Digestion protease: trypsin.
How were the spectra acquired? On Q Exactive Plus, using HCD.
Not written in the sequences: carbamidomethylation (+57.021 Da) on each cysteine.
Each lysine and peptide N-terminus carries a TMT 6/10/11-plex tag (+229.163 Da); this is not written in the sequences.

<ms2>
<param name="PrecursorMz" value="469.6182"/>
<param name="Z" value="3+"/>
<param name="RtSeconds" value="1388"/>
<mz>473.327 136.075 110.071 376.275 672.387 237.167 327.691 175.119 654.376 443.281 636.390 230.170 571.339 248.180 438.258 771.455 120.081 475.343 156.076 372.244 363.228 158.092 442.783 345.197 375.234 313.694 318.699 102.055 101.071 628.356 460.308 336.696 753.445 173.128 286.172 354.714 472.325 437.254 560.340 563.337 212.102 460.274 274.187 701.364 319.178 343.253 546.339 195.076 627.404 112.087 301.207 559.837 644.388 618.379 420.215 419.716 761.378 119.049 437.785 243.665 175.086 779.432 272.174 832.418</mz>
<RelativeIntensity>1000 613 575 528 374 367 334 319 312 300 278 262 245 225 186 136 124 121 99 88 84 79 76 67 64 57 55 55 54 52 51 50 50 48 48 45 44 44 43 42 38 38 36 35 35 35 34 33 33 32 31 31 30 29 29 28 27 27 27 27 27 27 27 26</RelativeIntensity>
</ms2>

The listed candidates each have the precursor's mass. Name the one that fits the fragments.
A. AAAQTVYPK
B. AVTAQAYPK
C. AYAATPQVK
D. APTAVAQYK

A fits best.

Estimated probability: 0.99
Assigned peaks: 376.275 (y1 +K), 473.327 (y2 +P), 237.167 (y2^2), 636.390 (y3 +Y), 318.699 (y3^2), 301.207 (b1 +A), 372.244 (b2 +A), 443.281 (b3 +A), 571.339 (b4 +Q), 672.387 (b5 +T), 771.455 (b6 +V), 618.379 (y3-18), 654.376 (b5-18), 753.445 (b6-18), 644.388 (a5), 101.071 (imm(Q)), 136.075 (imm(Y)), 230.170 (tag ion)